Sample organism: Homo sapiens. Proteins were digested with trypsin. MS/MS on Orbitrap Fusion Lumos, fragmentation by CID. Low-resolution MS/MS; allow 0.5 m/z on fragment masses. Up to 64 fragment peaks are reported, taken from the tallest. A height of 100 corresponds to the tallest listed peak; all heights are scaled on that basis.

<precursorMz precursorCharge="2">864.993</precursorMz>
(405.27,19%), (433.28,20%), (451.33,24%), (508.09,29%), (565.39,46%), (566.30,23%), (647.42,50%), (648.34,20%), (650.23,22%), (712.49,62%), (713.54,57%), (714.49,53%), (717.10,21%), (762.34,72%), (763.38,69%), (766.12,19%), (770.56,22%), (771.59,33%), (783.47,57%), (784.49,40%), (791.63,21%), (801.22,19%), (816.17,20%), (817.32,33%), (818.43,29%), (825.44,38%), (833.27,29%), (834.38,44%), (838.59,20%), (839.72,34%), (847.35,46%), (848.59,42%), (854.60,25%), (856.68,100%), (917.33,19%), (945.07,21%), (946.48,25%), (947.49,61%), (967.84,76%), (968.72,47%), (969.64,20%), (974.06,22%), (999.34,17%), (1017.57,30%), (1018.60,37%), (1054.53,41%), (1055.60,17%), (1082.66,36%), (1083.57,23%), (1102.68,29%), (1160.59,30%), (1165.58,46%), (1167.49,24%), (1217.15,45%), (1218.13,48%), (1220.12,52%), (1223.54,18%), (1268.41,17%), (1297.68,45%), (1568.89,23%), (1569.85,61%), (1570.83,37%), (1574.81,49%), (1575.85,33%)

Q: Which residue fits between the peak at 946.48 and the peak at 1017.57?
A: Subtraction gives 71.09, which matches the residue mass of alanine (A) (71.04).

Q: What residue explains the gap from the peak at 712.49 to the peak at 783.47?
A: Difference 70.98, in line with alanine (A) (residue mass 71.04).

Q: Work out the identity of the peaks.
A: 405.27 a2+, 433.28 b2+, 451.33 y1+, 565.39 y3+, 647.42 b4+, 648.34 b4+ isotope, 712.49 y4+, 762.34 b5+, 783.47 y5+, 946.48 b7+, 1017.57 b8+, 1082.66 y8+, 1083.57 y8+ isotope

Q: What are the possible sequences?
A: [+304.2071]-GAVDDAIAFGGK[+304.2071] 0.99